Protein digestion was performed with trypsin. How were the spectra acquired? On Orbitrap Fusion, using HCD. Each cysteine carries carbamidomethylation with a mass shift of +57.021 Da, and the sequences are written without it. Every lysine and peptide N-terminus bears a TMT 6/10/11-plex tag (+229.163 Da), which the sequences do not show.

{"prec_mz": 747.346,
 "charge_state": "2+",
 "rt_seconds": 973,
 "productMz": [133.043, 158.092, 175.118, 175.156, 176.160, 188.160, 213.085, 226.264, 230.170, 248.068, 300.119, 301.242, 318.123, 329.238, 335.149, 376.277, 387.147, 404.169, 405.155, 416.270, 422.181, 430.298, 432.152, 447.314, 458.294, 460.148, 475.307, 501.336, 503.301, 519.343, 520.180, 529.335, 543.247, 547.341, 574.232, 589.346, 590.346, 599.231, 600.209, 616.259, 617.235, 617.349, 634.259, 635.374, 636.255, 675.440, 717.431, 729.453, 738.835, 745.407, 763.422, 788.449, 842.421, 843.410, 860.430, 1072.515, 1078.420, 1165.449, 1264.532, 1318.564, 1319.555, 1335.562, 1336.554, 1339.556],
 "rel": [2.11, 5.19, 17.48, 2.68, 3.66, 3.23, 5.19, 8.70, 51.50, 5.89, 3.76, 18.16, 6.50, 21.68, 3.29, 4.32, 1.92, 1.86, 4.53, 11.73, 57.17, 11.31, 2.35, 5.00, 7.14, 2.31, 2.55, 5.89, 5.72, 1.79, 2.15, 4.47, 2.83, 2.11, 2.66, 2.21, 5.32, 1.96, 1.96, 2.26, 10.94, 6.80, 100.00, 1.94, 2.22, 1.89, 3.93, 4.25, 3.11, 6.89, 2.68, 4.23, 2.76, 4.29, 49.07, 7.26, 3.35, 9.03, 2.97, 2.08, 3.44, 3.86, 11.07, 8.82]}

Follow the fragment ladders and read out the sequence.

Precursor m/z 747.346, charge 2+, neutral mass 1492.677 Da.

y ladder, read from the C-terminal end, beginning with water plus a proton (19.018):
y1 175.118: +156.100 = R
y2 335.149: +160.031 = C(+57.02)
y3 422.181: +87.032 = S
y5 634.259: +212.078 = maybe D + P; order not shown
y 1078.420: +444.161 = an open gap
y 1165.449: +87.029 = S
Going from the last y ion to the whole peptide (MH+): 328.24 = V with the terminal +229.16

From a start of one proton (1.007), the b ions read from the N-terminal end:
b1 329.238: +328.231 = V with the terminal +229.16
b2 416.270: +87.032 = S
b3 503.301: +87.031 = S
b4 617.349: +114.048 = N
b5 745.407: +128.058 = Q
b6 860.430: +115.023 = D
b8 1072.515: +212.085 = maybe D + P; order not shown
Delta (MH+ - H2O - last b): 403.16 = an open gap

Combined: VSSNQD<gap 212.085>SCR. These steps give only the mass of each gap.

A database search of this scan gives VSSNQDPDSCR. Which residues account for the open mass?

212.085 = PD (calculated 212.080)
The whole peptide comes to 1492.678 Da, against 1492.677 measured.

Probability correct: 0.99
Identified fragments:
- immonium C(cam), 133.043
- y1-17, 158.092
- y1, 175.118
- int. DP, 213.085
- whole tag, 230.170
- int. SC, 248.068
- int. PDS, 300.119
- a1, 301.242
- y2-17, 318.123
- b1, 329.238
- y2, 335.149
- y3-18, 404.169
- y3-17, 405.155
- b2, 416.270
- y3, 422.181
- int. PDSC, 460.148
- a3, 475.307
- b3, 503.301
- y4-17, 520.180
- a4, 589.346
- y5-17, 617.235
- b4, 617.349
- y5, 634.259
- precursor-17^2+, 738.835
- b5, 745.407
- b6-18, 842.421
- b6-17, 843.410
- b6, 860.430
- b8, 1072.515
- y9, 1078.420
- y10, 1165.449